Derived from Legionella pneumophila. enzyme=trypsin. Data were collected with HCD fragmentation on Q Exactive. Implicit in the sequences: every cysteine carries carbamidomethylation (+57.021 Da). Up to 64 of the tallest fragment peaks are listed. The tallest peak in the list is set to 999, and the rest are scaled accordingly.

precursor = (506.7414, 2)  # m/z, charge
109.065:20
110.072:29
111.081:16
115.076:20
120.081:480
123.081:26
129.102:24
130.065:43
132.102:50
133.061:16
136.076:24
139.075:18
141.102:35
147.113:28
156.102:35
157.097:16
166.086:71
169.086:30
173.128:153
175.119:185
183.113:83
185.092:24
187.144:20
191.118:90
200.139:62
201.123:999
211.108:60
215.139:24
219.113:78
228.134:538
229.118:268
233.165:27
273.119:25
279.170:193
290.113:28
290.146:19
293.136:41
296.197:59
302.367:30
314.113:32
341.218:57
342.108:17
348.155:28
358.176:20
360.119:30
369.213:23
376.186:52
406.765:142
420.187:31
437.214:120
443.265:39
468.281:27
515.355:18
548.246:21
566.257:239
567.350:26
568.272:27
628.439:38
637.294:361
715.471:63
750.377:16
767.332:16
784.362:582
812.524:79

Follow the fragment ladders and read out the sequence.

The neutral mass is 1011.468 Da for the 2+ precursor at m/z 506.7414.

y series | from C-terminus | start H2O + H+ (19.018):
y1 175.119: +156.101 = R
y2 290.146: +115.027 = D
y3 437.214: +147.068 = F
y4 566.257: +129.043 = E
y5 637.294: +71.037 = A
y6 784.362: +147.068 = F
Delta (MH+ - last y): 228.11 = possibly D + L/I, or E + V (order not shown)

b series, read from the N-terminus, beginning at a proton (1.007):
b2 229.118: +228.111 = possibly D + L/I, or E + V, or M + P (order not shown)
b3 376.186: +147.068 = F

From these steps alone: {228.111}FAEFDR.

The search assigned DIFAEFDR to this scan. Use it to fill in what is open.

228.111: DI, 228.111 by calculation
Peptide mass: 1011.466 Da (calculated).

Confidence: 99%
What each peak is: immonium F = 120.081, y(1) = 175.119, int. FA-CO = 191.118, a(2) = 201.123, b(2)-H2O = 211.108, int. FA = 219.113, b(2) = 229.118, y(2)-NH3 = 273.119, y(2) = 290.146, int. FAE = 348.155, b(3)-H2O = 358.176, b(3) = 376.186, y(3)-NH3 = 420.187, y(3) = 437.214, y(4)-H2O = 548.246, y(4) = 566.257, y(5) = 637.294, y(6)-NH3 = 767.332, y(6) = 784.362